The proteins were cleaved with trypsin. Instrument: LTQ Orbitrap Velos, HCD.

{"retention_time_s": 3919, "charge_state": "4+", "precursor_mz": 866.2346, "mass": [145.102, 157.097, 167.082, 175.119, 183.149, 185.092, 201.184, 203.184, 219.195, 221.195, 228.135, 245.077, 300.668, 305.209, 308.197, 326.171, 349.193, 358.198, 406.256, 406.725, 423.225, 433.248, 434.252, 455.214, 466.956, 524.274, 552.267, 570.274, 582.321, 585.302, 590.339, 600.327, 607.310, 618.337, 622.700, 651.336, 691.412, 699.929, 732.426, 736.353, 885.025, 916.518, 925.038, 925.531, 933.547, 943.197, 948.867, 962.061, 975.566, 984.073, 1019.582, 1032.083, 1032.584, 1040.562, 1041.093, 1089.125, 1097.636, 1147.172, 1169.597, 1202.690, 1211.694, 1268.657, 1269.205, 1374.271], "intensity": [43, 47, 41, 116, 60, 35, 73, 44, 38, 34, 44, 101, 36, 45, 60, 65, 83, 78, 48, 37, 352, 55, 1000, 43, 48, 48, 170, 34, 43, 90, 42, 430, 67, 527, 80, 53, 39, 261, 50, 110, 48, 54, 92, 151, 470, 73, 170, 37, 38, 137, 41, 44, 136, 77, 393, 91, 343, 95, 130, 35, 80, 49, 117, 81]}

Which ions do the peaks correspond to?
y1 = 175.119 | y8++ = 699.929 | y8+++ = 466.956 | y12++ = 885.025 | y13++ = 933.547 | y13+++ = 622.700 | y14++ = 984.073 | y15++ = 1041.093 | y16++ = 1097.636 | y17++ = 1147.172 | y18++ = 1211.694 | y19++ = 1269.205 | y21++ = 1374.271 | y21+++ = 916.518 | y22+++ = 948.867 | b1 = 434.252 | b3 = 618.337 | b6 = 925.531 | b7 = 1040.562 | b8 = 1169.597 | b9 = 1268.657 | y8-NH3++ = 691.412 | y13-NH3++ = 925.038 | y14-NH3++ = 975.566 | y15-H2O++ = 1032.083 | y15-NH3++ = 1032.584 | y16-NH3++ = 1089.125 | y18-H2O++ = 1202.690 | b3-H2O = 600.327 | a1 = 406.256 | int GV = 157.097 | int PS-H2O = 167.082 | int PS = 185.092 | int IN = 228.135 | int DE = 245.077 | int PPI = 308.197 | int PID = 326.171 | int PPID = 423.225 | int PIDE = 455.214 | int PPIDE = 552.267 | int PSPPID = 607.310 | int PPIDEV = 651.336 | whole tag = 305.209

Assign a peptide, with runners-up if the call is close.
(+304.21)-EPSPPIDEVINTPGVVDRFVEFLK(+304.21)R
Estimated confidence: firm, 99%

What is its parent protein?
Importin subunit alpha (Kpna6, Q3KR98, Rattus norvegicus), residues 116 to 140.

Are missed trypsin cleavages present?
2, C-terminal to R18 and K24.